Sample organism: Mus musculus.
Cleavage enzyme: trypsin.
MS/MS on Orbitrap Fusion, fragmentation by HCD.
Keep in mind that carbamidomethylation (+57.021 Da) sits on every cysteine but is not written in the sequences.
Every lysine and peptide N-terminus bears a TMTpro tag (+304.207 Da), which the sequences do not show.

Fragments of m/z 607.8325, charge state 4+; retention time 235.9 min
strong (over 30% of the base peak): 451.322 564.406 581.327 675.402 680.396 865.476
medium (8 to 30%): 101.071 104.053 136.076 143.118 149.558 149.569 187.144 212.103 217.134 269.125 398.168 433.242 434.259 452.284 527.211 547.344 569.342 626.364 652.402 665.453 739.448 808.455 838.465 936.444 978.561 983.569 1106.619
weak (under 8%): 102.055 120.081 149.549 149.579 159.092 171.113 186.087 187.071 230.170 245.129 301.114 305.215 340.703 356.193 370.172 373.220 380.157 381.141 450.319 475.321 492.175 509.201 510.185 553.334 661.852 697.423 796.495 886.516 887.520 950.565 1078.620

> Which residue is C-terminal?
Lysine (K).

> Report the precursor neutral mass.
2427.301 Da. Working: subtract the proton mass 1.00728 from the m/z, then multiply by 4.

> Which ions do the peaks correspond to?
y1 +K = 451.32 | y2 +L = 564.41 | y3 +T = 665.45 | y4 +M = 796.50 | y9++ = 661.85 | b1 +F = 452.28 | b2 +E = 581.33 | b3 +V = 680.40 | b4 +Q = 808.46 | b5 +G = 865.48 | b6 +L = 978.56 | b7 +Q = 1106.62 | a2 = 553.33 | a3 = 652.40 | a6 = 950.57 | a7 = 1078.62 | internal GL-CO = 143.12 | internal GL = 171.11 | internal QG = 186.09 | internal GE = 187.07 | internal PN = 212.10 | internal PNG = 269.13 | internal NGE = 301.11 | internal PNGE = 398.17 | internal PNGEE = 527.21 | immonium Q = 101.07 | immonium E = 102.06 | immonium M = 104.05 | immonium F = 120.08 | whole tag = 305.22

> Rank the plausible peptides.
  FEVQGLQPNGEEMTLK (very high)
Probable co-eluting peptide: EIQYPFLGPVPTR (3+), giving y3 = 373.22 | b2 = 547.34 | y5 = 569.34 | y6 = 626.36 | b3 = 675.40 | y7 = 739.45 | b4 = 838.47 | y8 = 886.52 | y9 = 983.57